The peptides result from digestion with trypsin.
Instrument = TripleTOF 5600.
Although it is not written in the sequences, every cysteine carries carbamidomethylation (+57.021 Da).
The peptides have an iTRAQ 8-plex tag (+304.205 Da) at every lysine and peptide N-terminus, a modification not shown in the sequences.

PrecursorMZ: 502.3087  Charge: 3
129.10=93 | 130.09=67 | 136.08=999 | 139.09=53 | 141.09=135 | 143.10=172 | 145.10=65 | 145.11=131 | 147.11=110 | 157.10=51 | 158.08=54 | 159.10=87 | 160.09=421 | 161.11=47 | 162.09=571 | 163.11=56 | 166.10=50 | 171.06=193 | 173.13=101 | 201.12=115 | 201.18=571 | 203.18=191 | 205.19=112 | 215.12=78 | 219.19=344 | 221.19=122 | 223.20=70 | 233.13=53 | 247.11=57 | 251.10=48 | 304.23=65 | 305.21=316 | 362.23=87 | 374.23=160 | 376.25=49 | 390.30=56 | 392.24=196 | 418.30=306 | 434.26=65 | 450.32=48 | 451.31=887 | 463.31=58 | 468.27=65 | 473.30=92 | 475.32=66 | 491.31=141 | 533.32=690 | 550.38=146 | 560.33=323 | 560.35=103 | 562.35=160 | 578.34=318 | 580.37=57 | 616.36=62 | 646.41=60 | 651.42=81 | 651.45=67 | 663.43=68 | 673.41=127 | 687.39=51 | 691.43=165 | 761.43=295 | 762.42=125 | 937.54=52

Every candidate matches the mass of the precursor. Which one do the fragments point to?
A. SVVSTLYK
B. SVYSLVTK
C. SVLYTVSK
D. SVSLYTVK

Answer D: SVSLYTVK. Matched b and y ions: 3 for A, 4 for B, 3 for C and 7 for D.

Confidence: near certain, 99%
Labelled peaks: 136.08 = imm Y, 305.21 = cleaved tag, 392.24 = b1, 451.31 = y1, 463.31 = a2, 473.30 = b2-H2O, 491.31 = b2, 550.38 = y2, 560.33 = b3-H2O, 578.34 = b3, 651.42 = y3, 663.43 = a4, 673.41 = b4-H2O, 691.43 = b4, 937.54 = b6-H2O